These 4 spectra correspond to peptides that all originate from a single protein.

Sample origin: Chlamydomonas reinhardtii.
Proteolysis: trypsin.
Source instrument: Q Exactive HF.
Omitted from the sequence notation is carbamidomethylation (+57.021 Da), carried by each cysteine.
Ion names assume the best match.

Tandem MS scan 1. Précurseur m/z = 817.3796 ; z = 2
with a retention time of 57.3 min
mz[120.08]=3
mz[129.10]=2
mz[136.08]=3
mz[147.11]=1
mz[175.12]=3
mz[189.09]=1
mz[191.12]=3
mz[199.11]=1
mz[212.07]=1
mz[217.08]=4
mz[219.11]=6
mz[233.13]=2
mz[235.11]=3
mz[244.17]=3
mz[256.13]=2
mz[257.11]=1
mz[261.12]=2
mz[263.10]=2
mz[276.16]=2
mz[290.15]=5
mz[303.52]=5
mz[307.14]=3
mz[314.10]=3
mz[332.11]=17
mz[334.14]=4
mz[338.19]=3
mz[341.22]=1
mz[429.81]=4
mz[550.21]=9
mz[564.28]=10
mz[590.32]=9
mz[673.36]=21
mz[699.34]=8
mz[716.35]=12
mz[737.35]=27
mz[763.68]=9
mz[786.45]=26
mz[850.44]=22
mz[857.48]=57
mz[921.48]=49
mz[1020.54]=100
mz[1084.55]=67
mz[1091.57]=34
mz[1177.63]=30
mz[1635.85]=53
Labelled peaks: 175.12 is y1, 276.16 is y2, 590.32 is y5, 737.35 is y6, 850.44 is y7, 921.48 is y8, 1084.55 is y9, 217.08 is b2, 332.11 is b3, 550.21 is b5, 673.36 is y6-CH4SO, 786.45 is y7-CH4SO, 857.48 is y8-CH4SO, 1020.54 is y9-CH4SO, 1091.57 is y10-CH4SO, 314.10 is b3-H2O, 189.09 is a2, 334.14 is DFA internal, 120.08 is immonium F, 136.08 is immonium Y
Possible peptides:
#1 SEDFAYAIM(ox)SNLTR, 99%

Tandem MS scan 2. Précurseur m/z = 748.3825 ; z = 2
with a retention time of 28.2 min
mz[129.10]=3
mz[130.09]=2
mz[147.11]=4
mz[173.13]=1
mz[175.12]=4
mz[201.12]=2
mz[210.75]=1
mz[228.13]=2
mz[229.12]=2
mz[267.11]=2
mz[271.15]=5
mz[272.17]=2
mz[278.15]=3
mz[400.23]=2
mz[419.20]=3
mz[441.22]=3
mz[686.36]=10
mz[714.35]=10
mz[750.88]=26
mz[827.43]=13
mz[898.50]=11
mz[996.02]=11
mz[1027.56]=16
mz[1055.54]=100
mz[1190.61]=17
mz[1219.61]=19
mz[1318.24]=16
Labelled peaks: 147.11 is y1, 278.15 is y2, 441.22 is y3, 201.12 is b2, 714.35 is b6, 827.43 is b7, 1055.54 is b9, 129.10 is y1-H2O, 130.09 is y1-NH3, 173.13 is a2, 686.36 is a6, 1027.56 is a9, 228.13 is IN internal, 229.12 is VE internal
Possible peptides:
#1 SINRDQLVEYMK, 99%

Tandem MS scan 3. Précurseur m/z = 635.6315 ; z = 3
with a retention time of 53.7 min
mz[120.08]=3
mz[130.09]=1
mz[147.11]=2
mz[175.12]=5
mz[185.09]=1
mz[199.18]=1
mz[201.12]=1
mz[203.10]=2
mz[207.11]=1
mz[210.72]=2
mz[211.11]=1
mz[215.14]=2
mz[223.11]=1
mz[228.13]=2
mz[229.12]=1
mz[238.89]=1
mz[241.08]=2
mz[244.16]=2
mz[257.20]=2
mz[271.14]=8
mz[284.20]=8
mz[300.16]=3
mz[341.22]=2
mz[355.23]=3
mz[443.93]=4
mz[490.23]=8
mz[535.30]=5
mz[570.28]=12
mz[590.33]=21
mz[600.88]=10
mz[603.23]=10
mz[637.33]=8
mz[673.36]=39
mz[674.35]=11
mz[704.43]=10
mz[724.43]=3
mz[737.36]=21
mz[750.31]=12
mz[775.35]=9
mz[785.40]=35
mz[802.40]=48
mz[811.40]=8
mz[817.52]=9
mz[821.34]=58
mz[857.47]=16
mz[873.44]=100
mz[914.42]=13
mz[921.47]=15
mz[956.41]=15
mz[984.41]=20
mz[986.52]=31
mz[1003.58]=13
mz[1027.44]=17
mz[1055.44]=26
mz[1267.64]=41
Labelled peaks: 175.12 is y1, 590.33 is y5, 737.36 is y6, 921.47 is y8, 603.23 is b5, 750.31 is b6, 821.34 is b7, 984.41 is b8, 1055.44 is b9, 673.36 is y6-CH4SO, 956.41 is a8, 1027.44 is a9, 120.08 is immonium F
Possible peptides:
#1 DRSEDFAYAIM(ox)SNLTR, 99%
Probable second peptide in the scan: LGLIAQALGEER/2 at m/z 635.36, with 284.20 is b3, 490.23 is y4, 674.35 is y6, 873.44 is y8, 986.52 is y9

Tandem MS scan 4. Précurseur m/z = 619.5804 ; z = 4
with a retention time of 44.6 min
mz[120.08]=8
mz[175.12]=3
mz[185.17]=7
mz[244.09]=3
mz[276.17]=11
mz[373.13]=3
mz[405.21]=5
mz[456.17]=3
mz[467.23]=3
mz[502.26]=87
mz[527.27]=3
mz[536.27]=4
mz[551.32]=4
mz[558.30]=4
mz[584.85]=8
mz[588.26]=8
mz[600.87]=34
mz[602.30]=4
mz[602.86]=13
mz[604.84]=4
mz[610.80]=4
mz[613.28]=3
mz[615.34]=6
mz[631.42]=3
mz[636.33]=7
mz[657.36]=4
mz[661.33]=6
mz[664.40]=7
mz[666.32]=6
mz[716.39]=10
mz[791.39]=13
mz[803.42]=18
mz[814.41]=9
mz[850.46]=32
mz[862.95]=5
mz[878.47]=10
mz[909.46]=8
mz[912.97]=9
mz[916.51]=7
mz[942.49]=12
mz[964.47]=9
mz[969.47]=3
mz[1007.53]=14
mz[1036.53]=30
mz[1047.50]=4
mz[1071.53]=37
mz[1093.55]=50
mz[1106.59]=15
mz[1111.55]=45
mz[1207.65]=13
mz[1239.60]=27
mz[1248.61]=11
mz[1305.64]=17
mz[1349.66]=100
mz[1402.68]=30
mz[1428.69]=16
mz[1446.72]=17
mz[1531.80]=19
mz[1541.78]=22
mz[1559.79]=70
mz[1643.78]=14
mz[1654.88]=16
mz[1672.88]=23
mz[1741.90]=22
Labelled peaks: 175.12 is y1, 276.17 is y2, 405.21 is y3, 502.26 is y4, 615.34 is y5, 716.39 is y6, 803.42 is y7, 916.51 is y8, 602.30 is b5, 1111.55 is b10, 1248.61 is b11, 1349.66 is b12, 1446.72 is b13, 1559.79 is b14, 1672.88 is b15, 558.30 is b15+++, 1093.55 is b10-H2O, 666.32 is b12-H2O++, 1428.69 is b13-H2O, 1541.78 is b14-H2O, 1654.88 is b15-H2O, 1741.90 is b16-H2O, 1531.80 is a14, 661.33 is PIDHTP internal, 120.08 is immonium F
Possible peptides:
#1 FSNPRPSPIDHTPLLSTLPETR, 99%

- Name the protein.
  mitochondrial processing peptidase (CHLRE_12g523850v5, A8J5P7).

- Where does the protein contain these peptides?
  FSNPRPSPIDHTPLLSTLPETR (39-60), SINRDQLVEYMK (222-233), DRSEDFAYAIMSNLTR (378-393), SEDFAYAIMSNLTR (380-393).

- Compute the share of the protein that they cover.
  Coverage 10% (50/495 residues).